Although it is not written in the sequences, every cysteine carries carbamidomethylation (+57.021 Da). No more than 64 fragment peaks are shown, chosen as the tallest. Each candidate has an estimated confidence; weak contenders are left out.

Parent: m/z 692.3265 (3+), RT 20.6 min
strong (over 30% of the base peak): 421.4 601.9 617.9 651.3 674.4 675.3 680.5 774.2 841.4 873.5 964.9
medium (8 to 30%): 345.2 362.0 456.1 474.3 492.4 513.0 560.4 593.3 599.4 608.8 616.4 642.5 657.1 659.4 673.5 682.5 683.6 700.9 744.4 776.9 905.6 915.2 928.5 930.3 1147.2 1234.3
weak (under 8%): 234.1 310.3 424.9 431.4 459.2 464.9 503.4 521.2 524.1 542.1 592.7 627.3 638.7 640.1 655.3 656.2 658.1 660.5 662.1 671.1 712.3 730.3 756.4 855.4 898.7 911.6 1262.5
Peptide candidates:
#1 CSEQGIVVCNSPGANANAVK (confidence 90%)
Modifications: only the fixed ones
Monoisotopic mass: 2073.9572 Da
Precursor mass error: +0.2 ppm
Stretches of unproven order: C1-I6, C9-N10, G13-A14, N15-A16, N17-V19
Peak identities: 421.4 -> y9++ | 431.4 -> y4 | 464.9 -> y10++ | 599.4 -> y6-NH3 | 601.9 -> y12++ | 608.8 -> b11-H2O++ | 616.4 -> y6 | 617.9 -> b11++ | 642.5 -> y13-H2O++ | 651.3 -> y13++ | 657.1 -> b6-H2O or b12-H2O++ | 675.3 -> b6 | 700.9 -> y14++ | 730.3 -> b14++ | 744.4 -> y8 | 756.4 -> b7-H2O | 774.2 -> b7 | 776.9 -> y16-H2O++ | 841.4 -> y9 | 855.4 -> b8-H2O | 873.5 -> b8 | 905.6 -> y18-H2O++ | 928.5 -> y10 | 964.9 -> b19++ | 1234.3 -> b11

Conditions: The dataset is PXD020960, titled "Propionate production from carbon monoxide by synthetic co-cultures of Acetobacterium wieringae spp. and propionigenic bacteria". Species listed for the study: Acetobacterium wieringae and Anaerotignum neopropionicum DSM 3847. Sample conditions: strain: Acetobacterium wieringae strain JM + Anaerotignum neopropionicum DSM 3847; material: cell pellet; treatment: carbon monoxide with 20 mM acetate; medium: basal medium with 1 mM formate, 0.1 g/L yeast extract, 20 mM acetate, CO/N2/CO2 (50:30:20) headspace; time: day 15; extract: SDS lysate, in-gel trypsin digest; fraction: gel slice 2. The digesting enzyme was trypsin. Fragmentation: CID; instrument: LTQ Orbitrap. Low-resolution MS/MS; allow 0.5 m/z on fragment masses.